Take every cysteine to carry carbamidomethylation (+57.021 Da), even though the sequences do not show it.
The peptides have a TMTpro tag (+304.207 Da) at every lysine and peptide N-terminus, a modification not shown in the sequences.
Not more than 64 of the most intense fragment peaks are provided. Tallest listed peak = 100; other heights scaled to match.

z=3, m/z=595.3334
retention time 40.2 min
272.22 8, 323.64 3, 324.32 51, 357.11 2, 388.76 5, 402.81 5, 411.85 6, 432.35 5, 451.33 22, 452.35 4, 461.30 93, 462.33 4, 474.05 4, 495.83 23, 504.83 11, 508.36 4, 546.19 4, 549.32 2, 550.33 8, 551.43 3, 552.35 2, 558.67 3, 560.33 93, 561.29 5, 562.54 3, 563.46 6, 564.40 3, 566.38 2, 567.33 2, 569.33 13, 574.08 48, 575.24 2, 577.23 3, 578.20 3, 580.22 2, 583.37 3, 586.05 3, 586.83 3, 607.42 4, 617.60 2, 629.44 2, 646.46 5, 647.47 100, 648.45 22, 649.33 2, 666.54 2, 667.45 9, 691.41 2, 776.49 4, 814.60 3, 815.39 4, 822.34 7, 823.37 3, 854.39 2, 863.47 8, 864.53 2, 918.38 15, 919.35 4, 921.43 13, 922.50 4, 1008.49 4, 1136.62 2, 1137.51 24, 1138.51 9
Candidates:
- NQGSMVSEPVK, probability 99%
PTMs: only the fixed ones | Elemental formula: C64[13C]14H132N16[15N]4O24S | Calculated mass: 1782.9795 Da | Mass error: -0.6 ppm | Intensity explained: 75% | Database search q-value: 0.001 | Organism: Homo sapiens | Neutral mass: 1782.978 Da
Fragment assignments: 647.47 y3+, 461.30 b6++, 560.33 b8-H2O++, 324.32 y3++, 1137.51 b8+, 495.83 b7-H2O++, 451.33 y1+, 648.45 y3+ isotope, 569.33 b8++, 921.43 b6+, 504.83 b7++, 1138.51 b8+ isotope, 667.45 b10++, 863.47 y5+, 550.33 y2+, 822.34 b5+, 411.85 b5++, 432.35 y5++, 1008.49 b7+, 452.35 y1+ isotope, 776.49 y4+, 922.50 b6+ isotope, 823.37 b5+ isotope, 551.43 y2+ isotope, 864.53 y5+ isotope, 691.41 b4+

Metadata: Sample origin: Homo sapiens. Proteins were subjected to digestion with trypsin. Which instrument and fragmentation? Orbitrap Eclipse and CID. Low-resolution MS/MS; allow 0.5 m/z on fragment masses.